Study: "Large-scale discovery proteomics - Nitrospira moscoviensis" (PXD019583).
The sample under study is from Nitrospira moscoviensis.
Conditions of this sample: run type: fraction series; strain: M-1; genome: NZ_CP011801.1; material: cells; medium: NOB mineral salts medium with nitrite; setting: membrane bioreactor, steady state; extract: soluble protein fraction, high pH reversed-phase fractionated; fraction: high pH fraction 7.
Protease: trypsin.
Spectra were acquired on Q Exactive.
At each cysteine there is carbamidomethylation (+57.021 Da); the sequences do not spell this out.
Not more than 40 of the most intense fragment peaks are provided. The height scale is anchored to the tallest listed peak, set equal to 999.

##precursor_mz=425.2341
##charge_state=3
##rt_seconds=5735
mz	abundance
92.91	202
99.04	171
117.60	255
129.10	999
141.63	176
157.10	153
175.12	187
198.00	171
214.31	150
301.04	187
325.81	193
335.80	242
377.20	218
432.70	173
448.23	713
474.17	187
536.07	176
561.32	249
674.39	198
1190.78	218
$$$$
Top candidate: GVSGLDALLAAMR
Posterior probability: 99%
Mods: none | Elemental formula: C54H96N16O17S | Cleavages seen: 6 of 12 | Stretches of unproven order: G1-V2, S3-A7, A11-M12
Identified fragments:
m/z 175.12: y1
m/z 377.20: y3
m/z 448.23: y4
m/z 561.32: y5
m/z 674.39: y6
m/z 157.10: b2
m/z 129.10: a2